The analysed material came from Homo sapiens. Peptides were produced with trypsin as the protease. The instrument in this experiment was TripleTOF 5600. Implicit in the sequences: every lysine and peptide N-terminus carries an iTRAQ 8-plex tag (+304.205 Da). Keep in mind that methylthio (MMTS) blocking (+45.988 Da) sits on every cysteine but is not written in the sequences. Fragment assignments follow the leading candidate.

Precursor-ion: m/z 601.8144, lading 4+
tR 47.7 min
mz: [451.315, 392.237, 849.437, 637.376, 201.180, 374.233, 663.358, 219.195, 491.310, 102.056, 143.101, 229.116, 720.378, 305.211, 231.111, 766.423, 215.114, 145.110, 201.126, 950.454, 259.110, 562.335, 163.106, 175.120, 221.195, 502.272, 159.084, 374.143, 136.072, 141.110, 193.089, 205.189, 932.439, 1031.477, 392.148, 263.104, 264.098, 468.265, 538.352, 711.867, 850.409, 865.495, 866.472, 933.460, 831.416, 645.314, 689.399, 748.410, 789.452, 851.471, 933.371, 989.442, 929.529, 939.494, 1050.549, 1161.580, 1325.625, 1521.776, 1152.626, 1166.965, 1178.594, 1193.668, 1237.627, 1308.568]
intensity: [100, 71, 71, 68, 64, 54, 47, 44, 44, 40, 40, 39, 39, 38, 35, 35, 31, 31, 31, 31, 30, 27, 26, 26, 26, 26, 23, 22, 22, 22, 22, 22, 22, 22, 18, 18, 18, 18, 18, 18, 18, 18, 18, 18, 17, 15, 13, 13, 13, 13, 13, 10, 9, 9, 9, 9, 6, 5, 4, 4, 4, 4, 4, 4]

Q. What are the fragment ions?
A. y1 +K at 451.315 | y3 +GE at 637.376 | y4 +E at 766.423 | y5 +V at 865.495 | b1 +S at 392.237 | b2 +V at 491.310 | b4 +GD at 663.358 | b5 +G at 720.378 | b6 +E at 849.437 | b7 +T at 950.454 | b9 +VE at 1178.594 | b10 +F at 1325.625 | y4-18 at 748.410 | b6-18 at 831.416 | whole tag at 305.211

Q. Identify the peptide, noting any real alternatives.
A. {"SVGDGETVEFDVVEGEK": 0.99}